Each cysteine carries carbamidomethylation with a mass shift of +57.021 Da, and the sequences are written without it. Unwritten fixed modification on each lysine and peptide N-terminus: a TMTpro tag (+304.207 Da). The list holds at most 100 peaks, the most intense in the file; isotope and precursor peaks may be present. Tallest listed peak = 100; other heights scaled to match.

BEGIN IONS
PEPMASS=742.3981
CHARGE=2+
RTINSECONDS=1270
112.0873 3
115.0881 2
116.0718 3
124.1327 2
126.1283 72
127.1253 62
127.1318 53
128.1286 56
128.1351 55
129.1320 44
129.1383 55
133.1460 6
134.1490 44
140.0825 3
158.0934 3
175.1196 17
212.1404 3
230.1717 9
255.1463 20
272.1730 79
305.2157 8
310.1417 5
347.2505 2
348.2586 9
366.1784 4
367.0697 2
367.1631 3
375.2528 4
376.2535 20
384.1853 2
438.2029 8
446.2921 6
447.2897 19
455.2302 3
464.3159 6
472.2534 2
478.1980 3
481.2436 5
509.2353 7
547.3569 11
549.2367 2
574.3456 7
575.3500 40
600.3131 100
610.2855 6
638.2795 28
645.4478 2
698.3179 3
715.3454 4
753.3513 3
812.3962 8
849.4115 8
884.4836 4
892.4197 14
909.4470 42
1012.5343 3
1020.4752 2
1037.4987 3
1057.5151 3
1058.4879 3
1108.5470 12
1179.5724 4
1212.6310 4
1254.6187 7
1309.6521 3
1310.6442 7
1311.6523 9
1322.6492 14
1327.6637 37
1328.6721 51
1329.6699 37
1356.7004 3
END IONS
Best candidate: AAQPPDGAAEPR, probability 0.99
Molecular formula: C57[13C]7H103N17[15N]2O21; Theoretical neutral mass: 1482.7751 Da; Precursor error: +4.4 ppm; Cleavages seen: 9 of 11; Protein: Breakpoint cluster region protein (Bcr, Q6PAJ1); Protein positions: 80-91; Protein's organism: Mus musculus; Measured neutral mass: 1482.782 Da; Order not shown by the fragments: G7-A8, A9-E10
Annotated peaks:
175.1196 y1
272.1730 y2
472.2534 y4
600.3131 y6
715.3454 y7
812.3962 y8
909.4470 y9
455.2302 y9++
1037.4987 y10
1108.5470 y11
376.2535 b1
447.2897 b2
575.3500 b3
884.4836 b6
1012.5343 b8
1212.6310 b10
158.0934 y1-NH3
255.1463 y2-NH3
384.1853 y3-NH3
698.3179 y7-NH3
892.4197 y9-NH3
1020.4752 y10-NH3
348.2586 a1
547.3569 a3
310.1417 int(PPD)
367.1631 int(PPDG)
438.2029 int(QPPD)
509.2353 int(PPDGAA)
112.0873 immonium R-NH3
305.2157 whole tag
126.1283 reporter ion
127.1253 reporter ion
127.1318 reporter ion
128.1286 reporter ion
128.1351 reporter ion
129.1320 reporter ion
129.1383 reporter ion
133.1460 reporter ion
134.1490 reporter ion

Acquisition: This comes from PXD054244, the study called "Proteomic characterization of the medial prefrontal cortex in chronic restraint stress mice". The sample is from Mus musculus. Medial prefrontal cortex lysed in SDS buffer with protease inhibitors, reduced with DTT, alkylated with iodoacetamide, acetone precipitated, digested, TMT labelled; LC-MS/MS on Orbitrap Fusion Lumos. Sample details: material: medial prefrontal cortex. The protease used was trypsin. Instrument of acquisition: Orbitrap Fusion Lumos.